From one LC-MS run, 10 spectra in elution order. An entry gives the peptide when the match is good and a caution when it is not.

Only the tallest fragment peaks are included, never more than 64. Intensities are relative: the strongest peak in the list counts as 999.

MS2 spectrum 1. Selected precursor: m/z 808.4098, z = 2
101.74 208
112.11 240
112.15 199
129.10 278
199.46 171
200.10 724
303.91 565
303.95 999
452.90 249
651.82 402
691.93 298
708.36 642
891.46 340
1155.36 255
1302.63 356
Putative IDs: unassigned

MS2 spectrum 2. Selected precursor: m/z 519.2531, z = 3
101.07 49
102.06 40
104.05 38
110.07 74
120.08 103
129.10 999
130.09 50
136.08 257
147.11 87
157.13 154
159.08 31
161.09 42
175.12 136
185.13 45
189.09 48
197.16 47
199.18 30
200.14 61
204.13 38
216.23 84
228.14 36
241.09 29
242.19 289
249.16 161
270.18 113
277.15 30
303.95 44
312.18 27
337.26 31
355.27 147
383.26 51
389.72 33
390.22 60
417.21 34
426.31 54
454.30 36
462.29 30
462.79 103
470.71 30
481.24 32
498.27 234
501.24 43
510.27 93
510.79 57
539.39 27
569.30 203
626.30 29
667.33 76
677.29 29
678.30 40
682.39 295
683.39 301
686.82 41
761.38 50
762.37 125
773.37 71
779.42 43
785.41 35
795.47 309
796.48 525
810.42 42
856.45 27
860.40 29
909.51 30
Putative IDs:
- TVTFLDYNDPWGK (confidence 0.40)
Ion assignments:
mz,ion
120.08,immonium F
129.10,y1-H2O
130.09,y1-NH3
136.08,immonium Y
147.11,y1
204.13,y2
390.22,y3
678.30,y11²⁺
Further peaks fit a co-eluting peptide: IKIIAPPER, 2+, precursor 518.83. Ions: y1 175.12, b2 242.19, b3 355.27, y4 498.27, b5 539.39, y5 569.30, y6 682.39, y7 795.47

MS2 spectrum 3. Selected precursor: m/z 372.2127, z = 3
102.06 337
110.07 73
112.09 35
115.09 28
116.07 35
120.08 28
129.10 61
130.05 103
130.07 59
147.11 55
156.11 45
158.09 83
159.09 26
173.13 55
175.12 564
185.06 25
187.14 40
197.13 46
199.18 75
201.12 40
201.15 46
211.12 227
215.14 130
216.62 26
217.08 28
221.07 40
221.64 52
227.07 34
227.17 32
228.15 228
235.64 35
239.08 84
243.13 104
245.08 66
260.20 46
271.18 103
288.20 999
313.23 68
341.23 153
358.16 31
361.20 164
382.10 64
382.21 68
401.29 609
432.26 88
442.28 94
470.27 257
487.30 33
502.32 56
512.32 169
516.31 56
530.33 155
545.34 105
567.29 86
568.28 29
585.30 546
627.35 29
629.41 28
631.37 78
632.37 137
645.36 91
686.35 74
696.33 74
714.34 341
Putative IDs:
- ARLEDELLR (confidence 0.99)
Calculated monoisotopic mass: 1113.6142 Da
Protein match: Synemin (Synm, Q70IV5)
Taxon: Mus musculus
Ion assignments:
mz,ion
102.06,immonium E
112.09,immonium R-NH3
158.09,y1-NH3
175.12,y1
199.18,LL-CO internal
201.15,y3²⁺
211.12,b2-NH3
215.14,LE-CO internal
217.08,ED-CO internal
227.07,ED-H2O internal
227.17,LL internal
228.15,b2
235.64,b4²⁺
243.13,LE internal
245.08,ED internal
271.18,y2-NH3
288.20,y2
313.23,a3
341.23,b3
358.16,LED internal
401.29,y3
442.28,a4
470.27,b4
512.32,y4-H2O
530.33,y4
567.29,b5-H2O
585.30,b5
627.35,y5-H2O
645.36,y5
686.35,a6
696.33,b6-H2O
714.34,b6

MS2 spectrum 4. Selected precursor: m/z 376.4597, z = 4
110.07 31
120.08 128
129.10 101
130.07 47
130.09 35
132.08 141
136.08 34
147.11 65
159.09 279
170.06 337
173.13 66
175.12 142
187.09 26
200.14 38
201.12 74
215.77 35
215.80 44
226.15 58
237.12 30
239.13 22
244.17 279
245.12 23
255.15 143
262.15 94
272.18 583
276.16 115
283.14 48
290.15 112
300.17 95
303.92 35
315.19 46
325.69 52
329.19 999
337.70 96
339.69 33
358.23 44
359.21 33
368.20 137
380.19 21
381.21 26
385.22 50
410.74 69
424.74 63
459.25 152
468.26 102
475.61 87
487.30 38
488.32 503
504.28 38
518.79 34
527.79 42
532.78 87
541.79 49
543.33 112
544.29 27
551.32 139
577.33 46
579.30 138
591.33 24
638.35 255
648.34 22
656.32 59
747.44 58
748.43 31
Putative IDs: no reliable match

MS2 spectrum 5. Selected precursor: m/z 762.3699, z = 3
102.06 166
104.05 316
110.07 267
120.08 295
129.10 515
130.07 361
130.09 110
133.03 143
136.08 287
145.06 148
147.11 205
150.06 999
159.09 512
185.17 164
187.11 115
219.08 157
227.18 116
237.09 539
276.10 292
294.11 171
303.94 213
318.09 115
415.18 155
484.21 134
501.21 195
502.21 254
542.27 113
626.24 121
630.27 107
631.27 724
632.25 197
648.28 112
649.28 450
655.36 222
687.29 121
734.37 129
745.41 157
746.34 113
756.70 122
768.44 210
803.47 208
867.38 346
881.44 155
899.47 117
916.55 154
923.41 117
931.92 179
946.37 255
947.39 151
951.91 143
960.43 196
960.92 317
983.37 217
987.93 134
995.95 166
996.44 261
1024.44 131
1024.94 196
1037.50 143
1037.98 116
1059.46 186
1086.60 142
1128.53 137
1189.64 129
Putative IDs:
- RGEAQLLMNDFESAKGDFEK (confidence 0.85)
Calculated monoisotopic mass: 2284.0794 Da
Protein match: Peptidyl-prolyl cis-trans isomerase FKBP5 (Fkbp5, Q64378)
Taxon: Mus musculus
Ion assignments:
mz,ion
102.06,immonium E
104.05,immonium M
120.08,immonium F
129.10,y1-H2O
130.09,y1-NH3
147.11,y1
542.27,b5
655.36,b6
746.34,b13²⁺
756.70,prec-NH3³⁺
768.44,b7
881.44,y8
899.47,b8
923.41,b17-NH3²⁺
1128.53,b10

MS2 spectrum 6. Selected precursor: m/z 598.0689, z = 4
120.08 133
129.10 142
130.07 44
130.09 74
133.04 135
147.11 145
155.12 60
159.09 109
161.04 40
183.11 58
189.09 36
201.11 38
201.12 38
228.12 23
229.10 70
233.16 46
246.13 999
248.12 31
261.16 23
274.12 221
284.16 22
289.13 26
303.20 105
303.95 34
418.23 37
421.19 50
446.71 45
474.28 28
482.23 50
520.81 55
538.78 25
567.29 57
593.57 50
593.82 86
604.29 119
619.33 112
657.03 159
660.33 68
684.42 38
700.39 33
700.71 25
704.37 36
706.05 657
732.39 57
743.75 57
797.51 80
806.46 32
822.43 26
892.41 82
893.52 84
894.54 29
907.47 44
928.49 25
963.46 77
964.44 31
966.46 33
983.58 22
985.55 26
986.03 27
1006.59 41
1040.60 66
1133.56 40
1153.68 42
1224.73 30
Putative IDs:
- C[Carbamidomethyl]IFLGRPIIWGLAC[Carbamidomethyl]KGEDGVK (confidence 0.99)
Calculated monoisotopic mass: 2388.2446 Da
Protein match: 2-Hydroxyacid oxidase 2 (Hao2, Q9NYQ2)
Taxon: Mus musculus
Ion assignments:
mz,ion
120.08,immonium F
129.10,y1-H2O
130.09,y1-NH3
133.04,a1
147.11,y1
159.09,immonium W
201.11,y4-NH3²⁺
233.16,IF-CO internal
246.13,a2
261.16,IF internal
274.12,b2
289.13,C[Carbamidomethyl]K internal
303.20,y3
418.23,y4
421.19,b3
446.71,y8²⁺
474.28,FLGR internal
482.23,y9²⁺
538.78,y10²⁺
567.29,y11²⁺
593.57,prec-H2O⁴⁺
593.82,prec-NH3⁴⁺
604.29,y6
619.33,y17³⁺
657.03,y18³⁺
660.33,y12²⁺
706.05,y19³⁺
732.39,y7
743.75,y20³⁺
928.49,y17²⁺
963.46,y9
1133.56,y11

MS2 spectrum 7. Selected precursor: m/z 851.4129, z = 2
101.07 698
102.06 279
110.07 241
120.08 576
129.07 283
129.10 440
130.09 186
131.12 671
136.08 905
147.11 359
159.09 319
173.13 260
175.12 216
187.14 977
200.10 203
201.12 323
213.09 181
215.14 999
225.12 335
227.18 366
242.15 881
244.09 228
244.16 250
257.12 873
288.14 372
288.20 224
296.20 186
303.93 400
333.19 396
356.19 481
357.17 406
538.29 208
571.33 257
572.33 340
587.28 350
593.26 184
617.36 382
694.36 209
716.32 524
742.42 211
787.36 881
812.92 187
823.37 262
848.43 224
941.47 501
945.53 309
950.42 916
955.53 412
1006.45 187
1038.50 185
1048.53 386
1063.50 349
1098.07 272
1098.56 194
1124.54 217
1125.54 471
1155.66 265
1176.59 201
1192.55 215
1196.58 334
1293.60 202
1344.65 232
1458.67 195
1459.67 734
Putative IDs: none found

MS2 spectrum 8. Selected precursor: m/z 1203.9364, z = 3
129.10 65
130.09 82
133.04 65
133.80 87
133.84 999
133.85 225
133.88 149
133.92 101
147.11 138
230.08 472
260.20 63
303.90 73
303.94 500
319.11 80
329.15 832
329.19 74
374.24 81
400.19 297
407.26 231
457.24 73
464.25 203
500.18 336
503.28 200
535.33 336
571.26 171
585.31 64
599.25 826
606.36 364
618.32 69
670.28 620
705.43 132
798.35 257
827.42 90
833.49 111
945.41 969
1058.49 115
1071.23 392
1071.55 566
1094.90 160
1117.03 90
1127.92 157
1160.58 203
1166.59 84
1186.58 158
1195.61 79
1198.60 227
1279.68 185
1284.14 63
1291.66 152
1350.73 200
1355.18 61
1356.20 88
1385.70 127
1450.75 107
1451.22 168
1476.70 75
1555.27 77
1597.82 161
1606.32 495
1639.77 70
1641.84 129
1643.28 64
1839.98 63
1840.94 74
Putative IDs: unidentified

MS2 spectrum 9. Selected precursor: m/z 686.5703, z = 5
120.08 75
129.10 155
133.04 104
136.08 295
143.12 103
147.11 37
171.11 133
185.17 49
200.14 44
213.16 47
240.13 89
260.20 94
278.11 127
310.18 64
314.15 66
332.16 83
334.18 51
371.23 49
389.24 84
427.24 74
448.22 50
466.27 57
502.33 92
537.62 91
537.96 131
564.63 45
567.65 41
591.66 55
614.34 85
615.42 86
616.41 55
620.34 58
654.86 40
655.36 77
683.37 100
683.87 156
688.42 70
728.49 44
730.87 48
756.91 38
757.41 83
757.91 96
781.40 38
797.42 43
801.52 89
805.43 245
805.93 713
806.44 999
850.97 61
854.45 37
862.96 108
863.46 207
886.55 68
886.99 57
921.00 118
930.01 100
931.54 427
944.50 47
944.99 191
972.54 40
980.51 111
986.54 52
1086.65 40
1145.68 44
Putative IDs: unidentified

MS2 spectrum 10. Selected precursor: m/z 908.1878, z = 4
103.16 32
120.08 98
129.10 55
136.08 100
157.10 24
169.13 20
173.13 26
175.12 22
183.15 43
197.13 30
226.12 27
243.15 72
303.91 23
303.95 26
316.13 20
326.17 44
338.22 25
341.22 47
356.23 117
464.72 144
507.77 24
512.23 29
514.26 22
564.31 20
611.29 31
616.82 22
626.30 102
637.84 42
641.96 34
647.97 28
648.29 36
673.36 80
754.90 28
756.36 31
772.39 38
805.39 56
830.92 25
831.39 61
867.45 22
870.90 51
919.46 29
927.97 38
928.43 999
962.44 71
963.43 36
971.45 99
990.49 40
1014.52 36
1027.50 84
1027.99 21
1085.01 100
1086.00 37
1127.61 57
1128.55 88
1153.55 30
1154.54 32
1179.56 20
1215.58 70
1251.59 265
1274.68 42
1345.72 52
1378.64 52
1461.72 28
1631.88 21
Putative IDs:
- NGKDVAVSYYHFDLMNSINPLPGTWEEYLEK (confidence 0.90)
Calculated monoisotopic mass: 3628.7184 Da
Protein match: Sulfotransferase 1B1 (Sult1b1, Q9QWG7)
Taxon: Mus musculus
Ion assignments:
mz,ion
120.08,immonium F
129.10,y1-H2O
136.08,immonium Y
514.26,b5
626.30,y10²⁺
647.97,b17³⁺
805.39,b14²⁺
870.90,b15²⁺
962.44,b17-H2O²⁺
971.45,b17²⁺
1027.99,b18²⁺
1085.01,b19²⁺
1153.55,y29³⁺
1154.54,y9
1251.59,y10
1461.72,y12
Further peaks fit a co-eluting peptide: NKIPVEADFLFAYSTVPGYYSWR, 3+, precursor 908.45. Ions: y1 175.12, b2 243.15, b3 356.23, y4 611.29, b8 867.45, y7 928.43, b9 1014.52, y8 1027.50, b10 1127.61, y9 1128.55, y10 1215.58, b11 1274.68, b12 1345.72, y11 1378.64

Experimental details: Sampled organism(s): Mus musculus. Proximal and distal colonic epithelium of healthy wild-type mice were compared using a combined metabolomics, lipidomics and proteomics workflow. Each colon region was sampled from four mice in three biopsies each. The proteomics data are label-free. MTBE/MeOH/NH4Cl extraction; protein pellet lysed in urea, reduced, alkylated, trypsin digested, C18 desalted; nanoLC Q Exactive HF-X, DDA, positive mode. Experimental condition: genotype: wild type; health: healthy. enzyme=trypsin. Instrument: Q Exactive HF-X, HCD.